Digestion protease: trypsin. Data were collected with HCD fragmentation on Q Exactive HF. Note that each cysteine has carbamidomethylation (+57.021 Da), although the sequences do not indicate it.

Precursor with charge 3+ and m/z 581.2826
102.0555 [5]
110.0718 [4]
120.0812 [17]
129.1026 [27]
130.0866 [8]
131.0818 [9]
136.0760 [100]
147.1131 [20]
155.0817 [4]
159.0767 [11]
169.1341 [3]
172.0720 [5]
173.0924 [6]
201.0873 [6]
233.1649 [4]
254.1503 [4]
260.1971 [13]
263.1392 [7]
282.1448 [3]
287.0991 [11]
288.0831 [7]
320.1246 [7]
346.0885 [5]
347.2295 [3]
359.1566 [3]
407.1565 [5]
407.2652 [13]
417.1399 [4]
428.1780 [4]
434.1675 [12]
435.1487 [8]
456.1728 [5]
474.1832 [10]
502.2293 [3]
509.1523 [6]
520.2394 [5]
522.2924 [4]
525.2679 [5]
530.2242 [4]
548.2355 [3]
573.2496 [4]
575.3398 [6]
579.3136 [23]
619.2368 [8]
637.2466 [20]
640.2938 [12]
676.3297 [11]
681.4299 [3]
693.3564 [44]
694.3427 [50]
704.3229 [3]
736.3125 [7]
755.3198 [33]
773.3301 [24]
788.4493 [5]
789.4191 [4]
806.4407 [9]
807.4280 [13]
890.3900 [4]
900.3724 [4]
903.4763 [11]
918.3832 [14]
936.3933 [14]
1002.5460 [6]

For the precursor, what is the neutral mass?
(m/z − 1.00728) × 3 = 1740.826 Da.

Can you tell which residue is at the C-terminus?
K (lysine).

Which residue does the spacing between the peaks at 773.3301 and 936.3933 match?
The separation is 163.0632, consistent with tyrosine (Y) at residue mass 163.0633.

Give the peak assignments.
y1 at 147.1131, y2 at 260.1971, y3 at 407.2652, y4 at 522.2924, y5 at 579.3136, y6 at 693.3564, y7 at 806.4407, b2 at 201.0873, b7 at 773.3301, b8 at 936.3933, y1-H2O at 129.1026, y1-NH3 at 130.0866, y6-NH3 at 676.3297, y7-NH3 at 789.4191, b3-H2O at 282.1448, b5-H2O at 525.2679, b5-H2O²⁺ at 263.1392, b6-H2O at 640.2938, b7-H2O at 755.3198, b8-H2O at 918.3832, a1 at 102.0555, a2 at 173.0924, int. NG at 172.0720, int. NGD at 287.0991, int. GDF at 320.1246, int. DDD at 346.0885, int. KDD at 359.1566, int. NGDF at 434.1675, int. KDDD at 474.1832, int. DDDY at 509.1523, imm F at 120.0812, imm Y at 136.0760

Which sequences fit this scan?
EAVKDDDYLNGDFIK - 0.99

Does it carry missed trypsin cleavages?
1, located after K4.